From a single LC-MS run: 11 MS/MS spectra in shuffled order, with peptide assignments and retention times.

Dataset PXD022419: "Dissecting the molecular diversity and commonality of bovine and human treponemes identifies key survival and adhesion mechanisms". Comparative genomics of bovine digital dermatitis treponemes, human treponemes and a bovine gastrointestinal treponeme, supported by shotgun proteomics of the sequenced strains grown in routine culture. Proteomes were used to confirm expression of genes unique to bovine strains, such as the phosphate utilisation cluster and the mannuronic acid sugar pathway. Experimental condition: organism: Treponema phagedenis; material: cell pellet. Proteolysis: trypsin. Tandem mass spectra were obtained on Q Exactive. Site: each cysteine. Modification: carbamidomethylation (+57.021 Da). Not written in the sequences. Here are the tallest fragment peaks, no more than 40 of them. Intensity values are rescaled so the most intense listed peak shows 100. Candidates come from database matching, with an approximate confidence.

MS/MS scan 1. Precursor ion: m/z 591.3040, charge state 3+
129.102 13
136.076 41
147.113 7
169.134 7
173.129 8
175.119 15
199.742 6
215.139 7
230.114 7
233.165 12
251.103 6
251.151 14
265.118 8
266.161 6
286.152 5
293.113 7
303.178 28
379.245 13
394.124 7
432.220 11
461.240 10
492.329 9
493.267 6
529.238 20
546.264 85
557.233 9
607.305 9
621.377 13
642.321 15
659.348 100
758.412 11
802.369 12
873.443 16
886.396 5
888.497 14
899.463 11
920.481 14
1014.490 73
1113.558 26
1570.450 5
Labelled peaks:
175.119  y1 +R
303.178  y2 +Q
432.220  y3 +E
546.264  y4 +N
659.348  y5 +L
758.412  y6 +V
873.443  y7 +D
266.161  b2 +KH
379.245  b3 +L
492.329  b4 +L
621.377  b5 +E
899.463  b7 +YD
1014.490  b8 +D
1113.558  b9 +V
286.152  y2-17
529.238  y4-17
642.321  y5-17
251.151  internal HL
265.118  internal EY-28
293.113  internal EY
394.124  internal YDD
136.076  immonium Y
First choice: KHLLEYDDVLNEQR [99%]
tR = 41.5 min

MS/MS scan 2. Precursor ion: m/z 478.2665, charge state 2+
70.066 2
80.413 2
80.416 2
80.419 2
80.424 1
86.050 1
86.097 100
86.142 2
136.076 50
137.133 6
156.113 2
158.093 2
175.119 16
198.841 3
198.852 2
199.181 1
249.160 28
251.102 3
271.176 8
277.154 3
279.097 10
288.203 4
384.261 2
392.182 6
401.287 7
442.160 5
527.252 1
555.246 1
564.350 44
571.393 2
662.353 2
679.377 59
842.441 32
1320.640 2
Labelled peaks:
175.119  y1 +R
288.203  y2 +I
401.287  y3 +I
564.350  y4 +Y
679.377  y5 +D
842.441  y6 +Y
277.154  b2 +IY
392.182  b3 +D
555.246  b4 +Y
158.093  y1-17
271.176  y2-17
384.261  y3-17
662.353  y5-17
249.160  a2
527.252  a4
251.102  internal YD-28
279.097  internal YD
442.160  internal YDY
86.097  immonium L/I
136.076  immonium Y
First choice: IYDYIIR [99%]
tR = 47.2 min

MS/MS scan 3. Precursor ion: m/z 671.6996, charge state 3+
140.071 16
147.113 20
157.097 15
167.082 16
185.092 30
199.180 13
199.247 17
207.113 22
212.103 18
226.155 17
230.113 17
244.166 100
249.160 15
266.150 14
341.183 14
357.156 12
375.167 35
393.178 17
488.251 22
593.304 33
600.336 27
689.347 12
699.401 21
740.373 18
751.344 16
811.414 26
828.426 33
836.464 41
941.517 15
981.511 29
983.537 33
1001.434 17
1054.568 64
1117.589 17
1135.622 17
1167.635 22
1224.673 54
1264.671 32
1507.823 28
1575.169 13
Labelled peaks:
147.113  y1 +K
244.166  y2 +P
600.336  y5 +NLE
699.401  y6 +V
836.464  y7 +H
983.537  y8 +F
1054.568  y9 +A
1224.673  y11 +GI
1507.823  y14 +PSV
230.113  b2 +QT
393.178  b3 +Y
226.155  y2-18
212.103  b2-18
375.167  b3-18
488.251  b4-18
828.426  b8-18
941.517  b9-18
157.097  internal VG
167.082  internal PS-18
185.092  internal PS
341.183  internal PSVG
First choice: QTYIPSVGIAFHVNLEPK [99%]
tR = 62.9 min

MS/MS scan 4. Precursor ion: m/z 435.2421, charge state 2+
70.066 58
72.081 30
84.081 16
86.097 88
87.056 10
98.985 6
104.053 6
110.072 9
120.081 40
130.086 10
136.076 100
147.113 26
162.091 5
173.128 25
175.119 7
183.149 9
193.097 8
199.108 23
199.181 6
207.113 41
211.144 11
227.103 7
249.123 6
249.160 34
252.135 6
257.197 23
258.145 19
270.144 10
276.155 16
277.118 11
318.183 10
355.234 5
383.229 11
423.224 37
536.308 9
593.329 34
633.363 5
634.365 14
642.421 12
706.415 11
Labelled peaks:
147.113  y1 +K
276.155  y2 +E
423.224  y3 +F
536.308  y4 +L
593.329  y5 +G
706.415  y6 +L
130.086  y1-17
258.145  y2-18
249.160  a2
249.123  internal FE-28
277.118  internal FE
318.183  internal GLF
84.081  immonium K-17
86.097  immonium L/I
120.081  immonium F
136.076  immonium Y
First choice: YLGLFEK [99%]
tR = 51.4 min

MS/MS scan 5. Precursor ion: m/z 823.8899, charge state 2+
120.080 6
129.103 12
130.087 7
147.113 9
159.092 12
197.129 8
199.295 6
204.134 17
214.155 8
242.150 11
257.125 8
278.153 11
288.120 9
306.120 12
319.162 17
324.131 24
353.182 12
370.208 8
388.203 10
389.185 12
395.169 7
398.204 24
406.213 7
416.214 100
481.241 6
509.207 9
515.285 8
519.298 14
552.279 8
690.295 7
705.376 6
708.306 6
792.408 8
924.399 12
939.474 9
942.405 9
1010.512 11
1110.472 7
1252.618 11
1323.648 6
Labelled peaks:
147.113  y1 +K
278.153  y2 +M
406.213  y3 +Q
519.298  y4 +L
705.376  y5 +W
792.408  y6 +S
939.474  y7 +F
1010.512  y8 +A
1252.618  y10 +NQ
1323.648  y11 +A
324.131  b3 +EGH
395.169  b4 +A
509.207  b5 +N
708.306  b7 +QA
942.405  b9 +FS
129.103  y1-18
130.087  y1-17
388.203  y3-18
389.185  y3-17
306.120  b3-18
690.295  b7-18
924.399  b9-18
1110.472  b10-18
214.155  internal LQ-28
242.150  internal LQ
120.080  immonium F
159.092  immonium W
First choice: EGHANQAFSWLQMK [99%]
tR = 53.8 min

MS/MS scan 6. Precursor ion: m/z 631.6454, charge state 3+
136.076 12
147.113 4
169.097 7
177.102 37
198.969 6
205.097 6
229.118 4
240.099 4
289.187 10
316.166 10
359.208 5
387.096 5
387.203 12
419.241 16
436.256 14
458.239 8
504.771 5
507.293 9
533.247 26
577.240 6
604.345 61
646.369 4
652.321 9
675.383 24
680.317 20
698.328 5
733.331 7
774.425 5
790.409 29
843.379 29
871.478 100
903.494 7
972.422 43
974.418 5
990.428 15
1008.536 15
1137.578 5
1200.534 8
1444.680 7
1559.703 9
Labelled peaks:
147.113  y1 +K
289.187  y3 +AA
436.256  y4 +F
507.293  y5 +A
604.345  y6 +P
675.383  y7 +A
790.409  y8 +D
903.494  y9 +I
698.328  b6
990.428  b8 +YE
240.099  b2-18
533.247  b5-18
680.317  b6-18
843.379  b7-18
972.422  b8-18
1200.534  b10-18
169.097  internal AP
229.118  internal ID
316.166  internal PAF
387.203  internal APAF
458.239  internal PAFAA
577.240  internal HFYE
136.076  immonium Y
First choice: EQGVHFYEIDAPAFAAK [99%]
Further peaks fit a co-eluting peptide: GFEDCFEHPQNIPFR, 3+, precursor 631.62. Ions: b2 205.097, y3 419.241, y5 646.369, y6 774.425, y7 871.478, y8 1008.536, y9 1137.578, y11 1444.680, y12 1559.703
tR = 55.4 min

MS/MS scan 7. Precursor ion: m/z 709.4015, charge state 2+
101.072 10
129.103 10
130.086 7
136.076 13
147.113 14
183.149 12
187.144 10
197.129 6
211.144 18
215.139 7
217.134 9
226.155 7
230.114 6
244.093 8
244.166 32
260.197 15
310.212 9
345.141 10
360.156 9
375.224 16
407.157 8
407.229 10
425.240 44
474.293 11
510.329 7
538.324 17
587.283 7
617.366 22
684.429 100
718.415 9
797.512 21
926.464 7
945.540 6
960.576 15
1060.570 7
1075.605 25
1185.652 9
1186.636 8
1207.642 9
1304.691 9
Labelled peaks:
147.113  y1 +K
260.197  y2 +I
375.224  y3 +D
474.293  y4 +V
684.429  y6 +PL
797.512  y7 +L
960.576  y8 +Y
1075.605  y9 +D
215.139  b2 +LT
129.103  y1-18
130.086  y1-17
1185.652  y10-18
1186.636  y10-17
197.129  b2-18
187.144  a2
183.149  internal LP-28
211.144  internal LP
230.114  internal TQ
244.093  internal QD
310.212  internal PLV
345.141  internal TQD
407.157  internal QDY
425.240  internal PLVD
538.324  internal PLVDI
101.072  immonium Q
136.076  immonium Y
First choice: LTQDYLPLVDIK [99%]
tR = 63.2 min

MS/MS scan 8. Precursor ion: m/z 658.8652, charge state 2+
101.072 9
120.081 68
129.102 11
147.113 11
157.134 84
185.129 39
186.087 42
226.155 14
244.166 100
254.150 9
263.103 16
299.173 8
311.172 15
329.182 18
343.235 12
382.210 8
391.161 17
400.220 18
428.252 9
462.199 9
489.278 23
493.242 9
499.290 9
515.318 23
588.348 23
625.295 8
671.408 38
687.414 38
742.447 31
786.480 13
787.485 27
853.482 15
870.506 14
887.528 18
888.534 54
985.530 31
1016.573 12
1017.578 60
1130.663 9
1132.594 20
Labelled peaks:
147.113  y1 +K
244.166  y2 +P
343.235  y3 +V
515.318  y5 +TA
671.408  y7 +GV
742.447  y8 +A
870.506  y9 +Q
985.530  y10 +D
1132.594  y11 +F
185.129  b2 +AI
129.102  y1-18
226.155  y2-18
853.482  y9-17
157.134  a2
263.103  internal FD
329.182  internal AGVT
391.161  internal FDQ
462.199  internal FDQA
101.072  immonium Q
120.081  immonium F
First choice: AIFDQAGVTAVPK [99%]
Further peaks fit a co-eluting peptide: ANIETVVVGVGTR, 2+, precursor 657.87. Ions: b2 186.087, b3 299.173, y5 489.278, y6 588.348, y7 687.414, y8 786.480, y9 887.528, y10 1016.573
tR = 48.4 min

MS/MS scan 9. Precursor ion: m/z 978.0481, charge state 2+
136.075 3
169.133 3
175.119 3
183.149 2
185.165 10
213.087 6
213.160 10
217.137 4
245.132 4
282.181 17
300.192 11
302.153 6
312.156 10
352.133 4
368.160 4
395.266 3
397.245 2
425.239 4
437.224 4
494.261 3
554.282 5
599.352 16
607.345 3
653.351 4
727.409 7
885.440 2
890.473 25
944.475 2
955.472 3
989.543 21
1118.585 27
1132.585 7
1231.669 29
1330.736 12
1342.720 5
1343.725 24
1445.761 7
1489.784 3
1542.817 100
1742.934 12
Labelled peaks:
175.119  y1 +R
599.352  y5
727.409  y6 +Q
890.473  y7 +Y
989.543  y8 +V
1118.585  y9 +E
1231.669  y10 +L
1330.736  y11 +V
1445.761  y12 +D
1542.817  y13 +P
1742.934  y15 +SL
213.160  b2 +VI
300.192  b3 +S
282.181  b3-18
395.266  b4-18
607.345  b6-18
185.165  a2
213.087  internal PD
312.156  internal PDV
425.239  internal LPDV
554.282  internal PDVLE
653.351  internal PDVLEV
136.075  immonium Y
First choice: VISLPDVLEVYQPEVVR [99%]
Further peaks fit a co-eluting peptide: LMGYFPITNSLEEALQK, 2+, precursor 977.50. Ions: b2 245.132, b3 302.153, y10 1132.585, y12 1342.720, y13 1489.784
tR = 75.9 min

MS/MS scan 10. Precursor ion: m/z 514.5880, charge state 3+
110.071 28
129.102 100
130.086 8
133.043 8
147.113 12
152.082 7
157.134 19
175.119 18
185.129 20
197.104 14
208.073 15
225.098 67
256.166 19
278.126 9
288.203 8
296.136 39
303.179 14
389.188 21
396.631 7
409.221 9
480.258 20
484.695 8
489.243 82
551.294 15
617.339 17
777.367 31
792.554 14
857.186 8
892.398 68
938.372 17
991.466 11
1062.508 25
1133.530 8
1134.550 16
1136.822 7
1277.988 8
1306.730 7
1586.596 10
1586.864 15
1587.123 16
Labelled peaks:
175.119  y1 +R
303.179  y3 +GA
489.243  y5 +GE
617.339  y6 +K
777.367  y7 +C
389.188  y7^2
892.398  y8 +D
991.466  y9 +V
1062.508  y10 +A
1133.530  y11 +A
225.098  b2 +SH
296.136  b3 +A
409.221  b4 +L
480.258  b5 +A
551.294  b6 +A
278.126  b3-18
197.104  a2
157.134  internal AL-28
185.129  internal AL
256.166  internal ALA
110.071  immonium H
133.043  immonium C(cam)
First choice: SHALAAVDCKGEGAR [99%]
tR = 19.7 min

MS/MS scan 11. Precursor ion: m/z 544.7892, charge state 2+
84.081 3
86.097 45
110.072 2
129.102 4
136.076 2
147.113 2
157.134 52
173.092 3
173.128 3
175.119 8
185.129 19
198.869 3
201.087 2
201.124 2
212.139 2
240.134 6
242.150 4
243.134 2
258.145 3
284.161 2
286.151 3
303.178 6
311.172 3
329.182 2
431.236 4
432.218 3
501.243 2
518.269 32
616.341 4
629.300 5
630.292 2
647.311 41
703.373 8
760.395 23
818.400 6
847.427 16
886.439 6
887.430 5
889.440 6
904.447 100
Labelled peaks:
175.119  y1 +R
303.178  y2 +Q
431.236  y3 +Q
518.269  y4 +S
647.311  y5 +E
760.395  y6 +L
847.427  y7 +S
904.447  y8 +G
185.129  b2 +AL
242.150  b3 +G
329.182  b4 +S
286.151  y2-17
501.243  y4-17
629.300  y5-18
886.439  y8-18
887.430  y8-17
311.172  b4-18
157.134  a2
173.128  internal SL-28
201.124  internal SL
240.134  internal LGS-18
243.134  internal LE
258.145  internal LGS
86.097  immonium L/I
First choice: ALGSLESQQR [99%]
Further peaks fit a co-eluting peptide: EAADSALEGAR, 2+, precursor 545.26. Ions: b2 201.087, y4 432.218, y6 616.341, y7 703.373, y8 818.400, y9 889.440
tR = 27.5 min